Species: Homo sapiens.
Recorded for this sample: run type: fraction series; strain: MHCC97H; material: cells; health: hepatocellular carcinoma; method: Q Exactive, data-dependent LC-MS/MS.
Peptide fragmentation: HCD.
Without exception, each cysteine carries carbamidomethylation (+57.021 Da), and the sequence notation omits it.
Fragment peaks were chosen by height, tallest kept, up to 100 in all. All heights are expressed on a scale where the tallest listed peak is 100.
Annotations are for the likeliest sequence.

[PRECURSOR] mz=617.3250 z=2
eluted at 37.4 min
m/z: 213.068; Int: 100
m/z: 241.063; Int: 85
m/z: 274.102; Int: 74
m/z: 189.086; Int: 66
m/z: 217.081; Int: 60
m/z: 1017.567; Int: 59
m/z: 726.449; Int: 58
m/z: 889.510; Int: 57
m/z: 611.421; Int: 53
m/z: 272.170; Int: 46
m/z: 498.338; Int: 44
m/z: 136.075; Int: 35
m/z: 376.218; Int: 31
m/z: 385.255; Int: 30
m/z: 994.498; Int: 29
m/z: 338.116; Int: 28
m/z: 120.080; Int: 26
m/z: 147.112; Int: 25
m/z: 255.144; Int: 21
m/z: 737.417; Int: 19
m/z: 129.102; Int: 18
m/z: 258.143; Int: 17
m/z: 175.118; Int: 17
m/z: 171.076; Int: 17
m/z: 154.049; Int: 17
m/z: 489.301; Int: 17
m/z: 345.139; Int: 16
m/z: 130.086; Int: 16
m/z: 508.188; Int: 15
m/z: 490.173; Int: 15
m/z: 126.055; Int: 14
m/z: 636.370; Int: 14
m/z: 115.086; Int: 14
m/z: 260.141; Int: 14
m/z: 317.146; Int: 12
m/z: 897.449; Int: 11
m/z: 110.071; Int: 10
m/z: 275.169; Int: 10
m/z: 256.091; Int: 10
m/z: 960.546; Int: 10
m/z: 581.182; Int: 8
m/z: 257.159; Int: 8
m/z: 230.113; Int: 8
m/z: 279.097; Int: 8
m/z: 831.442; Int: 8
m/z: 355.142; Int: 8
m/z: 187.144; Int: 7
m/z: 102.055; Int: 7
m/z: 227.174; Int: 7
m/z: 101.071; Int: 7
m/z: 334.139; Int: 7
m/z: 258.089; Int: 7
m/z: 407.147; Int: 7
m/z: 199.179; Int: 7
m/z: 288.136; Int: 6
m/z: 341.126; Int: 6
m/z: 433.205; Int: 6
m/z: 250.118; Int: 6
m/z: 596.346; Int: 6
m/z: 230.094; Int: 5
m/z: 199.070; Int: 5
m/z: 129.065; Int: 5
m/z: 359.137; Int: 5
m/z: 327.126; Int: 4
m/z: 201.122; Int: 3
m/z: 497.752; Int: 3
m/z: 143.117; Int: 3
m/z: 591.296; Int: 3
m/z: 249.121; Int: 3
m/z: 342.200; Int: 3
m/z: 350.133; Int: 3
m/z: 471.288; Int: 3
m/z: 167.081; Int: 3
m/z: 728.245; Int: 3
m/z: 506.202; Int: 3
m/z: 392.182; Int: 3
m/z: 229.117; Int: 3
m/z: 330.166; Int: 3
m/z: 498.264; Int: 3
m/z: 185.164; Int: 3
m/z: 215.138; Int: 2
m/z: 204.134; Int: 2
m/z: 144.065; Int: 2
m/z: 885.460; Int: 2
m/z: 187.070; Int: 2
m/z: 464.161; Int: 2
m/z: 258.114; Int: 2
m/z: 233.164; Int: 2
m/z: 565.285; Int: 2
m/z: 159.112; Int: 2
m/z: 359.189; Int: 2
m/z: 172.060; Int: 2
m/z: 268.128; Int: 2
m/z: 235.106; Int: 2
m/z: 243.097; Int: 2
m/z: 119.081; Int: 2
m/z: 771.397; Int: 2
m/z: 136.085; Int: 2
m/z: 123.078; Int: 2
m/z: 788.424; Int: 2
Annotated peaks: 175.118 is y1 | 272.170 is y2 | 385.255 is y3 | 498.338 is y4 | 611.421 is y5 | 726.449 is y6 | 889.510 is y7 | 960.546 is y8 | 1017.567 is y9 | 217.081 is b2 | 274.102 is b3 | 345.139 is b4 | 255.144 is y2-NH3 | 199.070 is b2-H2O | 256.091 is b3-H2O | 327.126 is b4-H2O | 189.086 is a2 | 317.146 is a4 | 101.071 is int GA-CO | 129.065 is int GA | 187.070 is int EG | 199.179 is int II-CO | 201.122 is int DI-CO | 227.174 is int II | 229.117 is int DI | 235.106 is int AY | 279.097 is int YD | 342.200 is int DII | 350.133 is int AYD | 392.182 is int YDI | 102.055 is immonium E | 136.075 is immonium Y
Top hit: SEGAYDIILPR
Est. probability: 0.99
Molecular formula: C55H88N14O18 | Mass error: -3.8 ppm | Intensity explained: 50%